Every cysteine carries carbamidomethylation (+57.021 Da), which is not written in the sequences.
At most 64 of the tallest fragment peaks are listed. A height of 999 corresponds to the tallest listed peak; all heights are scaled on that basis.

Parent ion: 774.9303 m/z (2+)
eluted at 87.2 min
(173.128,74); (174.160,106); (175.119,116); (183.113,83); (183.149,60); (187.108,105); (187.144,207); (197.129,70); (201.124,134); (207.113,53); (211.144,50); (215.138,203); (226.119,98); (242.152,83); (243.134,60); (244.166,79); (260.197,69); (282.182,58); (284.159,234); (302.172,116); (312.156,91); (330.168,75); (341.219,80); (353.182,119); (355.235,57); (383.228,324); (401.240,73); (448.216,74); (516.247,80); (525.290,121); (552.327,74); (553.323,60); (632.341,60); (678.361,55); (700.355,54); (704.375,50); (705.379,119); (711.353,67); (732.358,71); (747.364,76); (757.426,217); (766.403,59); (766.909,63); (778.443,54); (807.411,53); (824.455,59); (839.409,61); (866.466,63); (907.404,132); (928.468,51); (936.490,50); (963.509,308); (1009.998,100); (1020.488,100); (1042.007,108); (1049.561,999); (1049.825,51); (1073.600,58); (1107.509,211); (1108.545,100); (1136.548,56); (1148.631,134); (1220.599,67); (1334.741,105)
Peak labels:
- 711.353: y7+
- 824.455: y8+ +L
- 1049.561: y10+ +PQ
- 525.290: y10++
- 1148.631: y11+ +V
- 1334.741: y13+ +SV
- 215.138: b2+ +TL
- 302.172: b3+ +S
- 401.240: b4+ +V
- 807.411: y8-NH3+
- 197.129: b2-H2O+
- 284.159: b3-H2O+
- 383.228: b4-H2O+
- 187.144: a2+
Best match: TLSVVPQLTGGSVYK
Probability: 85%
Other contenders: none of these 15%
Mods: none
Chemical formula: C70H117N17O22
Theoretical neutral mass: 1547.8559 Da
Precursor error: -6.4 ppm
Matched intensity: 39%
Backbone bonds with an ion: 6 of 14
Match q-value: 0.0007
Observed mass: 1547.846 Da
Specificity: one end was not made by the enzyme

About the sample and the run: The sample analysed here came from Cricetulus griseus. Sample details: strain: CHO-K1 (monoclonal antibody producing); material: cells; medium: SFM-II; treatment: temperature shift to 31 °C. Protease used: trypsin. Fragment spectra were generated by HCD and measured on Orbitrap Eclipse.